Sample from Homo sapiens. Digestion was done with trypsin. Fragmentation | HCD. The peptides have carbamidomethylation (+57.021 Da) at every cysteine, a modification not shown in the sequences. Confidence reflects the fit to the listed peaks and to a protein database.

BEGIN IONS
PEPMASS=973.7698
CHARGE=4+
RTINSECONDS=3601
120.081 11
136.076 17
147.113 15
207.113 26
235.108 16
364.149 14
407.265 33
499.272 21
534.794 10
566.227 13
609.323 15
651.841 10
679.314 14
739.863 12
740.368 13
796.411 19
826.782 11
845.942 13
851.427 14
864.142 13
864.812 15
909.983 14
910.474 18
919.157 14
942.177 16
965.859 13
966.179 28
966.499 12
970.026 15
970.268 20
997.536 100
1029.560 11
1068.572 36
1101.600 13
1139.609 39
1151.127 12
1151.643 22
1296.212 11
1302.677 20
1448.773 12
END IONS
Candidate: AYEMALKKYHGWIVQKIFQAALYAAPYKSDFLK
Probability: 90%
Could also be: none close
Mass error: -2.2 ppm | Explained intensity: 73% | Bonds covered: 15 of 32 | Protein's organism: Homo sapiens | Observed mass: 3891.050 Da | Order not fixed by the main ion series: A1-Y2, M4-A5, K7-W12, K16-L22, P26-K28, S29-D30, F31-L32
Labelled peaks: imm. F at 120.081, imm. Y at 136.076, y1 at 147.113, a2 at 207.113, b2 at 235.108, b3 at 364.149, y3 at 407.265, y8++ at 499.272, y9++ at 534.794, b5 at 566.227, y5 at 609.323, y11++ at 651.841, b6 at 679.314, b12++ at 739.863, b12++ M+1 at 740.368, b13++ at 796.411, b14++ at 845.942, b22+++ at 864.142, b15++ at 909.983, b24+++ at 942.177, b25+++ at 965.859, y8 at 997.536, y9 at 1068.572, y19++ at 1101.600, y10 at 1139.609, y20++ at 1151.127, y11 at 1302.677